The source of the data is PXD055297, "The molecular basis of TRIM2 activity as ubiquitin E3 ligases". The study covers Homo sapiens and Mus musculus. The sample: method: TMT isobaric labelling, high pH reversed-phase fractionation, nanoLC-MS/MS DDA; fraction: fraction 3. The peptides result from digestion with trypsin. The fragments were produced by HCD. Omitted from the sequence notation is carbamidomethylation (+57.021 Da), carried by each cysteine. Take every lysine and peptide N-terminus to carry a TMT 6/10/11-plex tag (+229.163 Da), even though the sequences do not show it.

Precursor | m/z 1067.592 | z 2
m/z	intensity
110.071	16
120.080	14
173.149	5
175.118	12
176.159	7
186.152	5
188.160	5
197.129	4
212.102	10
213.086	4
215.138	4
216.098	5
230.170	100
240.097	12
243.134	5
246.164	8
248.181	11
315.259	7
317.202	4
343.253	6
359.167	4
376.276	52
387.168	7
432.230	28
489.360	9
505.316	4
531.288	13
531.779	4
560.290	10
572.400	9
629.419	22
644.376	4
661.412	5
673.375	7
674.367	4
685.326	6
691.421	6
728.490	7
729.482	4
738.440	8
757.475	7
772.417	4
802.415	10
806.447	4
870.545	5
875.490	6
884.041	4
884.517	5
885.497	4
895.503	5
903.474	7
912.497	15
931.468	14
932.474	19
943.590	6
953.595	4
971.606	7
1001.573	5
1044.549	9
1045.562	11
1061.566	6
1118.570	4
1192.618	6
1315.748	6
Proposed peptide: SDQLEELFSQVGPVK
Chance of being right: 99%
Could also be: none found
Chemical formula: C90[13C]8H158N20[15N]2O30
Monoisotopic mass: 2133.1723 Da
Explained intensity: 47%
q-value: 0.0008
Organism: Mus musculus
Order not fixed by the main ion series: S9-Q10, P13-V14
Fragment matches:
120.080 imm. F
230.170 tag ion
317.202 b1
376.276 y1
432.230 b2
560.290 b3
572.400 y3
629.419 y4
673.375 b4
728.490 y5
802.415 b5
931.468 b6
943.590 y7
1044.549 b7
1315.748 y10-NH3